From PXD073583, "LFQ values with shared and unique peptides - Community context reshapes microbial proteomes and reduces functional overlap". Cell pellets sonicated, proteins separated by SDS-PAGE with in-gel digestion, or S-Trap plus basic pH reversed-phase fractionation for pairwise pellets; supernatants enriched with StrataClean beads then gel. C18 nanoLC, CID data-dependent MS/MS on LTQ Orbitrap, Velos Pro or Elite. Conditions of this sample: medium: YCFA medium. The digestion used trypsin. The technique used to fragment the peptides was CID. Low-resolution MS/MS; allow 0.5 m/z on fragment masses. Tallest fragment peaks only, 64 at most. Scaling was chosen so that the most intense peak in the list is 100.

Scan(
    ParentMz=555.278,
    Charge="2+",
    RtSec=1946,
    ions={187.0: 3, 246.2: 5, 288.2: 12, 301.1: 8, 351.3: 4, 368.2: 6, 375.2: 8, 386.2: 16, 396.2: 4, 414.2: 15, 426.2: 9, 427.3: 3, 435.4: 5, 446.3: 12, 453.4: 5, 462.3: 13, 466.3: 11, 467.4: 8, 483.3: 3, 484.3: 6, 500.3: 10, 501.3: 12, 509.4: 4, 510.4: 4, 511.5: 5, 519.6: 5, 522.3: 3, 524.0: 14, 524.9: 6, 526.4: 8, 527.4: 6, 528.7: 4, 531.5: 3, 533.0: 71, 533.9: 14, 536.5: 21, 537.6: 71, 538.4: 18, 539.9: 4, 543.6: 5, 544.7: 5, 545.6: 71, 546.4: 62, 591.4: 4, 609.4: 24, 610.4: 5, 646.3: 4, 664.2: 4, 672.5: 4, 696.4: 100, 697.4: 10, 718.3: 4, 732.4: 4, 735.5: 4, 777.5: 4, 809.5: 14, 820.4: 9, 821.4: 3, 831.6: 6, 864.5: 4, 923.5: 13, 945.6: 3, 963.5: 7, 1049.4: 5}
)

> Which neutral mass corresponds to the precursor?
The neutral mass is 1108.541 Da, from (m/z − 1.00728) × 2.

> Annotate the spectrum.
- 246.2: y2
- 375.2: y3
- 446.3: y4
- 609.4: y5
- 696.4: y6
- 809.5: y7
- 923.5: y8
- 462.3: y8^2
- 187.0: b2
- 301.1: b3
- 414.2: b4
- 501.3: b5
- 735.5: b7
- 864.5: b8
- 963.5: b9
- 591.4: y5-H2O
- 396.2: b4-H2O
- 483.3: b5-H2O
- 484.3: b5-NH3
- 646.3: b6-H2O
- 718.3: b7-NH3
- 945.6: b9-H2O
- 386.2: a4
- 610.4: y5 13C
- 697.4: y6 13C

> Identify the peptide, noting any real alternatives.
ADNLSYAEVK
Estimated probability: 0.99

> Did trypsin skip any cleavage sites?
No, none.

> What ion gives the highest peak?
The identity of the m/z 696.4 peak is y6: the last 6 residues (SYAEVK), charge 1+.

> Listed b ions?
b2, b3, b4, b5, b7, b8 and b9.